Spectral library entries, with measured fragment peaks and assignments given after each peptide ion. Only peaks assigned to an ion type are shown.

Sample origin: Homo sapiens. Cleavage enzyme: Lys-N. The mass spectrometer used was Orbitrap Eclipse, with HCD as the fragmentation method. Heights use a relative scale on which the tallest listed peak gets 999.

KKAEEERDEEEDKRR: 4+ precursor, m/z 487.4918
129.1019	337	b2^2
175.1184	108	y1
221.6470	79	y3-NH3^2
230.1606	999	y3^2
287.6730	72	y4^2
352.1957	51	y5^2
416.7161	40	y6^2
454.5495	160	y10^3
481.2368	53	y7^2
482.9916	34	p-H2O^4
483.2362	426	p-NH3^4
483.4866	396	p-NH3^4 M+1
497.5678	56	y11^3
538.7520	32	y8^2
540.5804	40	y12^3
540.9140	45	y12^3 M+1
564.2576	700	y13^3
586.3143	38	b5
606.9558	796	y14^3
736.3168	113	b12-NH3^2
744.8257	234	b12^2
801.8434	26	y12-NH3^2
837.3705	38	y13-NH3^2
837.8762	44	y13-NH3^2 M+1
845.8876	30	y13^2
Posterior probability: 0.99

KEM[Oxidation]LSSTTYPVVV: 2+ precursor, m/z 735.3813
136.0754	561	immonium Y
169.1330	367	int(PV-CO)
197.1279	547	int(PV)
217.1543	423	y2
261.1223	42	int(YP)
296.1955	189	int(PVV)
413.2735	238	y4
438.7101	113	b8-H2O^2
520.2391	171	b9-H2O^2
568.7695	138	b10-H2O^2
577.7689	194	b10^2
605.2979	67	b5
775.3611	90	b7-H2O
793.3676	80	b7
830.4196	34	b8-CH4SO
876.4095	413	b8-H2O
894.4210	406	b8
993.4891	213	b9-CH4SO
1029.4896	90	a9
1039.4761	307	b9-H2O
1057.4839	999	b9
1154.5551	32	b10
1189.6049	160	b11-CH4SO
1225.6143	45	a11
1253.6042	348	b11
Posterior probability: 0.99

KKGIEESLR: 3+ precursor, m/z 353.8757
129.1019	179	b2^2
158.0933	90	y1-NH3
173.1292	87	int(SL-CO)
175.1186	576	y1
188.1214	86	y3^2
201.1243	51	int(SL)
240.1700	99	b2-NH3
270.1626	81	b5-NH3^2
271.1753	53	y2-NH3
288.2025	308	y2
297.1912	100	b3-NH3
314.2195	42	b3
334.6834	69	b6-NH3^2
348.2021	120	p-NH3^3
358.2109	44	y3-NH3
375.2341	999	y3
410.2785	75	b4-NH3
457.2598	80	y8-H2O^2
466.2637	121	y8^2
486.2662	289	y4-H2O
504.2761	899	y4
539.3130	104	b5-NH3
556.3487	50	b5
615.3099	324	y5-H2O
633.3176	236	y5
Posterior probability: 0.99